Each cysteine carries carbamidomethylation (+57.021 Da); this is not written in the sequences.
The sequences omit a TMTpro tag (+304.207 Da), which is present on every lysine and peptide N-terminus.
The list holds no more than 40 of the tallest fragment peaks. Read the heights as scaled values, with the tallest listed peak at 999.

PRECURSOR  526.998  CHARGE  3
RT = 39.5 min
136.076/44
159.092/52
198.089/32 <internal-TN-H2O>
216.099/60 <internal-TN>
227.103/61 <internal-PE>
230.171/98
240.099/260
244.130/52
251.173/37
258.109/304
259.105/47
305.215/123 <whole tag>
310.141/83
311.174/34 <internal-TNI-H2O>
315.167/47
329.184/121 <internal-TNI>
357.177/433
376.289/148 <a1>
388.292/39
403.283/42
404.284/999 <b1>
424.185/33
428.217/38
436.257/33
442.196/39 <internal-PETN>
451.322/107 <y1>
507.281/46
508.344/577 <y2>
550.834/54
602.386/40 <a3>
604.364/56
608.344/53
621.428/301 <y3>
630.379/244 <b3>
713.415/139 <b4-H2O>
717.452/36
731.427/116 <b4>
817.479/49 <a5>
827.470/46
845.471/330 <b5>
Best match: VPETNILGK, probability 99%
Theoretical neutral mass: 1577.9638 Da | Explained intensity: 65% | Bonds covered: 7 of 8 | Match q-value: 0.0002 | Taxon: Mus musculus | Precursor neutral mass: 1577.972 Da

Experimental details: The sample analysed here came from Mus musculus. Recorded for this sample: material: medial prefrontal cortex. Protein digestion was performed with trypsin. The instrument in this experiment was Orbitrap Fusion Lumos.